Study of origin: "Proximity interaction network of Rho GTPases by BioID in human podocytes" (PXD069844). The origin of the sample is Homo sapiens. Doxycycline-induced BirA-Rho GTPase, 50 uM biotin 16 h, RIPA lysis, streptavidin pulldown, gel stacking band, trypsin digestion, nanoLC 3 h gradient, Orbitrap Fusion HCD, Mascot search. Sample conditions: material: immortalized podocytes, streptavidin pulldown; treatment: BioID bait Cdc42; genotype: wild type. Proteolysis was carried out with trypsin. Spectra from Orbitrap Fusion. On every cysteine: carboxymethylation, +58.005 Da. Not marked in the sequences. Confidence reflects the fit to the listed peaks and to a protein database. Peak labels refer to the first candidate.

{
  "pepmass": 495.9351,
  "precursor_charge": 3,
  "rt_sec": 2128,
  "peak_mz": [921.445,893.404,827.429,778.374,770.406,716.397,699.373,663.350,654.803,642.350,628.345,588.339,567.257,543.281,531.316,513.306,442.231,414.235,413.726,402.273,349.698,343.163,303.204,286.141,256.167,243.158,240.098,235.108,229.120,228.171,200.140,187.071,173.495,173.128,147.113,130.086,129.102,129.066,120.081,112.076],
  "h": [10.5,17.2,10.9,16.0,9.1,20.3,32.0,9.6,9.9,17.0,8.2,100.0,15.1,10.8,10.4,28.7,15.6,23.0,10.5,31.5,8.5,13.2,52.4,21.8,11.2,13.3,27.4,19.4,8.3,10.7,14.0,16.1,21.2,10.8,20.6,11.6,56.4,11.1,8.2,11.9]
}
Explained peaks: 147.113 -> y1 +K, 303.204 -> y2 +K[+27.9949], 402.273 -> y3 +V, 531.316 -> y4 +E, 588.339 -> y5 +G, 716.397 -> y6 +Q, 228.171 -> b2 +VK, 414.235 -> b4 +DA, 513.306 -> b5 +V, 642.350 -> b6 +E, 770.406 -> b7 +Q, 129.102 -> y1-18, 130.086 -> y1-17, 699.373 -> y6-17, 349.698 -> y6-18^2, 827.429 -> y7-17, 413.726 -> y7-18^2, 187.071 -> int. DA, 229.120 -> int. VE, 256.167 -> int. VK[+27.9949], 286.141 -> int. DAV, 442.231 -> int. GEVK[+27.9949]
Possible sequences:
1. VKDAVEQQGEVK[+27.9949]K 90%
Elemental formula: C63H108N18O23 | Mass error: -0.0 ppm | Matched intensity: 68% | Cleavages seen: 10 of 12 | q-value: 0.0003 | Source protein: Cell growth-regulating nucleolar protein (LYAR, Q9NX58) | Protein positions: 174-186 | Taxon: Homo sapiens | Precursor neutral mass: 1484.783 Da | Order not shown by the fragments: V1-K2, D3-A4